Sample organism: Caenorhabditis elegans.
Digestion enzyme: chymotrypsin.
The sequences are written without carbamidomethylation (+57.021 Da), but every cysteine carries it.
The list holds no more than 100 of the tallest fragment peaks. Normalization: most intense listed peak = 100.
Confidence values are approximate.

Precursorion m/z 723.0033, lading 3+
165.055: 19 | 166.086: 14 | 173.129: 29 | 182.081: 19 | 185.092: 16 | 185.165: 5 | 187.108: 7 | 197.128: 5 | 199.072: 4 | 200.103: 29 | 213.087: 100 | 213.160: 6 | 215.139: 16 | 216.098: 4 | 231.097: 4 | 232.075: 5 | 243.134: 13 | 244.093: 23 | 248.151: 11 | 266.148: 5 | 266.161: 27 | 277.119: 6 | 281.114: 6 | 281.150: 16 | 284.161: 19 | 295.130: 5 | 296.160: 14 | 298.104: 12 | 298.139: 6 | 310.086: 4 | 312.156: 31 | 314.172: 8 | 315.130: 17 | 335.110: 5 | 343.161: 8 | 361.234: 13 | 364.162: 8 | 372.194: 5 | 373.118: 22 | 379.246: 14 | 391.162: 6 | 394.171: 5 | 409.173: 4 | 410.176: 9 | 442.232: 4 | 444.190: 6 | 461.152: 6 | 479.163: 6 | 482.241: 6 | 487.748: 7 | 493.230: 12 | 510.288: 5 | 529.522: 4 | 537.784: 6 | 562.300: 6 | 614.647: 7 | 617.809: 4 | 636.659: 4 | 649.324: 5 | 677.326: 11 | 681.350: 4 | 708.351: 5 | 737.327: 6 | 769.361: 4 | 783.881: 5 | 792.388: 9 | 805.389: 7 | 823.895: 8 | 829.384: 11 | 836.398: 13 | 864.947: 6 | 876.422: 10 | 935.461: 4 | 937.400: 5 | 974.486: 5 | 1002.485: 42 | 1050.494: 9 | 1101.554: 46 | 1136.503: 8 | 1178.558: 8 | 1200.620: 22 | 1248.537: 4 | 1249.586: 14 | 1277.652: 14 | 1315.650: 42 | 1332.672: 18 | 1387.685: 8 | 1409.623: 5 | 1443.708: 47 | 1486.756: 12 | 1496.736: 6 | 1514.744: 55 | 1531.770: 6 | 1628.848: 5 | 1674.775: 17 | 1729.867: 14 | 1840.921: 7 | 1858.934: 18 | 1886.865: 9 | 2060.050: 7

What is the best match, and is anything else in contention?
1) HKIMEPEHVVDQACPDVY | firm

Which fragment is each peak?
182.081 [y1] | 248.151 [b2-H2O] | 266.161 [b2] | 281.150 [y2] | 312.156 [internal PDV] | 314.172 [internal VVD] | 315.130 [internal DQA] | 343.161 [internal VDQ] | 361.234 [b3-H2O] | 364.162 [internal PEH] | 373.118 [internal CPD] | 379.246 [b3] | 442.232 [internal VVDQ] | 493.230 [y4] | 510.288 [b4] | 562.300 [internal PEHVV] | 649.324 [b11-H2O 2+] | 677.326 [internal PEHVVD] | 829.384 [b14-NH3 2+] | 974.486 [a8] | 1002.485 [b8] | 1101.554 [b9] | 1200.620 [b10] | 1315.650 [b11] | 1443.708 [b12] | 1486.756 [a13] | 1496.736 [b13-H2O] | 1514.744 [b13] | 1674.775 [b14] | 1886.865 [b16]